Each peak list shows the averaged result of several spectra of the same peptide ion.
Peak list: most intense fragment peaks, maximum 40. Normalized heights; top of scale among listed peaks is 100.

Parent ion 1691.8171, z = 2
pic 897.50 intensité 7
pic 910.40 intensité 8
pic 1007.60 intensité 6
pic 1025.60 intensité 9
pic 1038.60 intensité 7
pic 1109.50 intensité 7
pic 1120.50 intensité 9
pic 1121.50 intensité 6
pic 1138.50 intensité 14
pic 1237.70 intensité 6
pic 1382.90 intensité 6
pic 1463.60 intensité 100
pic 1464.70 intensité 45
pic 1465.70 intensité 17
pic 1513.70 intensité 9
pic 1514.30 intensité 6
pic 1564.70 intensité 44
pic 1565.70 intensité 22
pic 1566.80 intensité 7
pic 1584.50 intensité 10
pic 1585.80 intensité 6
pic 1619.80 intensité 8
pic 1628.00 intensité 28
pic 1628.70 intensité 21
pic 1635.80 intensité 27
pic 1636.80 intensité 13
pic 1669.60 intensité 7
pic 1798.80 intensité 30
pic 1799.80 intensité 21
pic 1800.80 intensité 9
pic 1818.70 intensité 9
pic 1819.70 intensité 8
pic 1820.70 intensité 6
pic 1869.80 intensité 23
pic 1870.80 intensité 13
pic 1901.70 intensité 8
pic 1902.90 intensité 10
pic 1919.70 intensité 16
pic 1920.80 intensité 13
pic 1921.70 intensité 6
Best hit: GAPNC[Carbamidomethyl]LLLADLPFMAYATPEQAFENAATVMR [0.90]
Chemical formula: C150H232N38O45S3; Intensity explained: 72%; Bonds covered: 11 of 30; Stretches of unproven order: G1-A2, P3-A9, P12-M14, P19-Q21, F23-R31
Annotation: 1038.60 = y9, 1109.50 = y10, 1463.60 = y13, 1564.70 = y14, 1635.80 = y15, 1798.80 = y16, 1869.80 = y17, 1628.00 = y29++, 910.40 = b9, 1025.60 = b10, 1138.50 = b11, 1513.70 = b14, 1818.70 = b17, 1007.60 = b10-H2O, 1120.50 = b11-H2O, 1464.70 = y13 isotope, 1565.70 = y14 isotope, 1636.80 = y15 isotope, 1799.80 = y16 isotope, 1819.70 = b17 isotope, 1870.80 = y17 isotope

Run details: Sample species: Escherichia coli. The spectra were recorded with CID fragmentation. Expect fragment mass errors of up to 0.5 m/z.